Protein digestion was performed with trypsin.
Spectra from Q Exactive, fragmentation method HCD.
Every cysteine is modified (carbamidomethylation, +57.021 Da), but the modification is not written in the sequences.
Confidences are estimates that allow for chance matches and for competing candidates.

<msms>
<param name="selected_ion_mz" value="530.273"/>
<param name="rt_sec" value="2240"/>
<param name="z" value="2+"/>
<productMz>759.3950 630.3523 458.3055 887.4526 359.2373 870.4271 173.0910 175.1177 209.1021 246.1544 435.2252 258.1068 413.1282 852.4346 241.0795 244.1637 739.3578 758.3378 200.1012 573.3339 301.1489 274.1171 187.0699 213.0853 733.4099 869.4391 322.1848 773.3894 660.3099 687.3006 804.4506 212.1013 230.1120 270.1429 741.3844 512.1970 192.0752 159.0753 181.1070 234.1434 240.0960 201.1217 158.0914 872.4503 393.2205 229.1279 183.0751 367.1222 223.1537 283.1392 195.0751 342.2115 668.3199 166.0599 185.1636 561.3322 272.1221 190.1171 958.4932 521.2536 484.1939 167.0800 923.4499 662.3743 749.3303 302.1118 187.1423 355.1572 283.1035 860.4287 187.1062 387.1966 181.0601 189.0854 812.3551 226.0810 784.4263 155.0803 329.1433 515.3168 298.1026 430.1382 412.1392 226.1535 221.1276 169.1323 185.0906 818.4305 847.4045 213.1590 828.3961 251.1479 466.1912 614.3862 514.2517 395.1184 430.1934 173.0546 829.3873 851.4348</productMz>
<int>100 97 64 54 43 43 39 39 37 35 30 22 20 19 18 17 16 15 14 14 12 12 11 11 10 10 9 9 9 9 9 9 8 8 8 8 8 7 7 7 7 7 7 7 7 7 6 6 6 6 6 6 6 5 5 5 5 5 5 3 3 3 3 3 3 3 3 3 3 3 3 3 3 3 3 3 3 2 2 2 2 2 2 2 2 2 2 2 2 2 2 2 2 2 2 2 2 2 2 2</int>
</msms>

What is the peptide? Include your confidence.
1) TAQEGDVLAR (firm, 99%)

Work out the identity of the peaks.
- 175.1177: y1
- 246.1544: y2
- 359.2373: y3
- 458.3055: y4
- 573.3339: y5
- 630.3523: y6
- 759.3950: y7
- 887.4526: y8
- 958.4932: y9
- 173.0910: b2
- 301.1489: b3
- 430.1934: b4
- 158.0914: y1-NH3
- 229.1279: y2-NH3
- 342.2115: y3-NH3
- 741.3844: y7-H2O
- 869.4391: y8-H2O
- 870.4271: y8-NH3
- 435.2252: y8-H2O(2+)
- 155.0803: b2-H2O
- 283.1392: b3-H2O
- 159.0753: internal-EG-CO
- 173.0546: internal-GD
- 185.1636: internal-VL-CO
- 187.0699: internal-EG
- 200.1012: internal-AQ
- 213.1590: internal-VL
- 230.1120: internal-QE-CO
- 240.0960: internal-QE-H2O
- 258.1068: internal-QE
- 272.1221: internal-GDV
- 329.1433: internal-AQE

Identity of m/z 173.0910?
m/z 173.0910 corresponds to b2, i.e. the first 2 residues (TA), charge 1+.

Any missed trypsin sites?
Missed cleavages: none.